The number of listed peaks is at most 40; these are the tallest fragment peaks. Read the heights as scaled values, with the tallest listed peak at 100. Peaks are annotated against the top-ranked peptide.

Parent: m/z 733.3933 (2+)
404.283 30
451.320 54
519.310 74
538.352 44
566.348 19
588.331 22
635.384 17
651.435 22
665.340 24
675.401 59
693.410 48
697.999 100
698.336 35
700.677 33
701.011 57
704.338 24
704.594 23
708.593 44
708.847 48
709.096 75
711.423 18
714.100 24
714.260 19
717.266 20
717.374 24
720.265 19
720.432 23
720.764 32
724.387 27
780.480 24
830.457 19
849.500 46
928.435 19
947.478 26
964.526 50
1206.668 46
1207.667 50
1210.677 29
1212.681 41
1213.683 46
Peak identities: y1+ +K(tmtpro) (451.320); y2+ +S (538.352); y3+ +I (651.435); y4+ +E (780.480); y5+ +S(ph) (947.478); b1+ +(tmtpro)-V (404.283); b2+ +D (519.310); b5+ +S(ph)EI (928.435); y5-H3PO4+ (849.500); y6-H3PO4+ (964.526); b3-H3PO4+ (588.331); b4-H3PO4+ (717.374); b5-H3PO4+ (830.457); parent-H2O++ (724.387)
Match: (tmtpro)-VDS(ph)EISK(tmtpro) (secure, 99%)
Mods: a TMTpro tag on the N-terminus, phosphorylation on S3 and a TMTpro tag on K7; Elemental formula: C48[13C]14H107N10[15N]4O23P; Monoisotopic mass: 1464.7722 Da; Precursor mass error: -0.1 ppm; Explained intensity: 33%; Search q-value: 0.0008

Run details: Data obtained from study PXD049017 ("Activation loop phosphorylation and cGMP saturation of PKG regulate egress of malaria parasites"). Organism of origin: Plasmodium falciparum 3D7. Conditions of this sample: strain: 3D7; material: schizonts; treatment: compound 2 for 2 h then washout for 15 min; extract: phosphopeptides (SMOAC TiO2 and Fe-NTA), high pH reversed-phase fraction; tmt mix: PKG-GFP control, pkg T695A and pkg T695E lines (rapamycin treated), 3 biological x 2 technical replicates; fraction: 4. Proteins were proteolysed with trypsin. Mass spectrometer Orbitrap Eclipse, fragmentation CID.